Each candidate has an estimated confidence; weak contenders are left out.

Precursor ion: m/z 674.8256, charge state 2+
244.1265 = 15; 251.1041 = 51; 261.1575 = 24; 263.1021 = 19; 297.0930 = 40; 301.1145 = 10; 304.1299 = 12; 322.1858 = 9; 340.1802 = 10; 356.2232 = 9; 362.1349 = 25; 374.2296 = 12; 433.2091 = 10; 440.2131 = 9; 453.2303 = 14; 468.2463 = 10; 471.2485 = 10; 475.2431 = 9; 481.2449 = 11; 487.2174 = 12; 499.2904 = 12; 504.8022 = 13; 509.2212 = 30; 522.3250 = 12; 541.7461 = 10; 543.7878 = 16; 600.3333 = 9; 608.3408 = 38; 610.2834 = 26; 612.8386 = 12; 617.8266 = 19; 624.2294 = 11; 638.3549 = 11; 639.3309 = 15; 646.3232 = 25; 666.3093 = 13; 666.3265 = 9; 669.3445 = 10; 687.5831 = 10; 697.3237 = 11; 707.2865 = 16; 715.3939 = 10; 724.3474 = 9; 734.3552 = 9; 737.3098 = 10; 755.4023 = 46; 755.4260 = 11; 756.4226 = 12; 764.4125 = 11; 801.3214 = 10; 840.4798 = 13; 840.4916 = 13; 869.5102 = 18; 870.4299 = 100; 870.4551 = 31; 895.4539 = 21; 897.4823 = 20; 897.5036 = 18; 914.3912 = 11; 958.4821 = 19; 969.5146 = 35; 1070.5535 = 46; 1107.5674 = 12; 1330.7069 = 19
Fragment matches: 261.1575 y(2) +NK, 608.3408 y(5) +SFL, 755.4023 y(6) +F, 870.4299 y(7) +D, 969.5146 y(8) +V, 1070.5535 y(9) +T, 244.1265 y(2)-NH3, 362.1349 b(3)-H2O, 251.1041 a(2), 666.3093 parent-NH3²⁺
First choice: DYTVDFSFLNK (0.99)
Formula: C63H89N13O20
Precursor mass error: +1.5 ppm
Matched intensity: 34%
Bond coverage: 6 of 10
Source protein: Glycoside hydrolase family 97 protein (D1632_09160, A0A3M7LCK0)
Protein positions: 653-663
Protein's organism: Chryseobacterium nematophagum
Measured neutral mass: 1347.637 Da
Residues the ladder does not order: D1-Y2, S7-L9, N10-K11

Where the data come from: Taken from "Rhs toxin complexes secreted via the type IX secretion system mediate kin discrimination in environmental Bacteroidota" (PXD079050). Species sampled: Chryseobacterium nematophagum. The peptides come from proteins digested with trypsin. MS used: timsTOF HT.